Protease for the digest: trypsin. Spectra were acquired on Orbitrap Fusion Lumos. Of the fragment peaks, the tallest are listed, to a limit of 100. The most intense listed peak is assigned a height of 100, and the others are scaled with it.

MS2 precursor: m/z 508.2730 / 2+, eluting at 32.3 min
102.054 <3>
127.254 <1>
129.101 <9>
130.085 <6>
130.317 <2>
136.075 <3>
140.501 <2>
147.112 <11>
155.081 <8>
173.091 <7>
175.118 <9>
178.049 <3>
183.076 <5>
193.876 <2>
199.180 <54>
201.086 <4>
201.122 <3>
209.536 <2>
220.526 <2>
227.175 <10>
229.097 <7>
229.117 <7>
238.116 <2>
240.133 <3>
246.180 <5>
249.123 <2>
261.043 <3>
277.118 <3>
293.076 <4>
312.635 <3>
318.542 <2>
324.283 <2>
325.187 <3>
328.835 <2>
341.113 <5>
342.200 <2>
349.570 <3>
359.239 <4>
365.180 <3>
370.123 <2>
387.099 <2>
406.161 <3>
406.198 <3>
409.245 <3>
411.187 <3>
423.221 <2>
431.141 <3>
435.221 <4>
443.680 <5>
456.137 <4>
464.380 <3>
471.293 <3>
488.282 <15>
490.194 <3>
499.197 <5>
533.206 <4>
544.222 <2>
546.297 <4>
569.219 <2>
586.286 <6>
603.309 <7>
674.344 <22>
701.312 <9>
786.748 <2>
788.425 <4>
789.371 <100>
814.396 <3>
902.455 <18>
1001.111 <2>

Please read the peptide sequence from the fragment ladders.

Precursor m/z 508.2730, charge 2+, neutral mass 1014.531 Da.

y ladder, read from the C-terminal end, beginning with water plus a proton (19.018):
y1 175.118: +156.100 = R
y3 359.239: +184.121 = perhaps A + L/I (order unknown)
y4 488.282: +129.043 = E
y5 603.309: +115.027 = D
y6 674.344: +71.035 = A
y7 789.371: +115.027 = D
y8 902.455: +113.084 = L/I
Delta mass, final y ion to intact peptide (MH+): 113.08 = L/I

b series, reading in from the N-terminus, initial value a proton (1.007):
b2 227.175: +226.168 = maybe L/I + L/I
b3 342.200: +115.025 = D

Reading, N- to C-terminus: LLDADE{184.121}R (unresolved stretches are given as masses). Leu and Ile weigh the same, so both are written L.

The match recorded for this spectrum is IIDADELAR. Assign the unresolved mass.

184.121 = LA (calculated 184.121)
Total: 1014.535 Da calculated, 1014.531 Da from the precursor.

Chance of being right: 0.99
Ions assigned:
789.371	y7
199.180	a2
674.344	y6
902.455	y8
488.282	y4
227.175	b2
175.118	y1
603.309	y5
229.117	internal ID
586.286	y5-NH3
359.239	y3
102.054	immonium E
431.141	internal DADE
201.122	internal ID-CO
342.200	b3